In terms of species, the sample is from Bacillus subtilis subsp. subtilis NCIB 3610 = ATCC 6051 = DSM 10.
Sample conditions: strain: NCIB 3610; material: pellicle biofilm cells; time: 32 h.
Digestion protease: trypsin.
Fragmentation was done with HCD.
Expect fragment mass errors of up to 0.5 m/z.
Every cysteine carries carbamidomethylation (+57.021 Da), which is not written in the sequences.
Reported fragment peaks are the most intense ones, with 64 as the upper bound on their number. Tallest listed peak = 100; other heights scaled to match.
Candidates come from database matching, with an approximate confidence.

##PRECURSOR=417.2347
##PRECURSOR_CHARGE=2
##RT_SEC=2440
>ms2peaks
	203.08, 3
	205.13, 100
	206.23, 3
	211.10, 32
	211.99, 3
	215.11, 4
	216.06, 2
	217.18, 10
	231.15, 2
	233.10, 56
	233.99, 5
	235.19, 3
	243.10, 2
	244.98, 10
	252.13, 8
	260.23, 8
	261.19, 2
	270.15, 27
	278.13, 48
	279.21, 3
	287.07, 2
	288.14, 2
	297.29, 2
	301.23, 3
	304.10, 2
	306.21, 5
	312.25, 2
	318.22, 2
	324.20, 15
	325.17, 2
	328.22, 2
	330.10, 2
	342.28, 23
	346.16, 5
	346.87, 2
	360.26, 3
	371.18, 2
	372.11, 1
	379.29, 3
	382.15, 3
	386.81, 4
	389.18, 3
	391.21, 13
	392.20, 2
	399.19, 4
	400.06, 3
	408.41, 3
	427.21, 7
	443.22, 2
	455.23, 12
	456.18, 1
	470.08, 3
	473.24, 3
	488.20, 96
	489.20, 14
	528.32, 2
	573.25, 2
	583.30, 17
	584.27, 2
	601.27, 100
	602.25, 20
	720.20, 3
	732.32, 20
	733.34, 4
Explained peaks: 205.13 = a2 | 215.11 = b2-H2O | 233.10 = b2 | 278.13 = y2 | 328.22 = b3-H2O | 346.16 = b3 | 391.21 = y3 | 392.20 = y3 isotope | 443.22 = b4 | 488.20 = y4 | 489.20 = y4 isotope | 583.30 = y5-H2O | 584.27 = y5-H2O isotope | 601.27 = y5 | 602.25 = y5 isotope | 732.32 = y6 | 733.34 = y6 isotope
Peptide call: TMLPLMK
How sure: 0.99
Modified residues: none | Molecular formula: C37H68N8O9S2 | Precursor error: -0.3 ppm | Measured neutral mass: 832.455 Da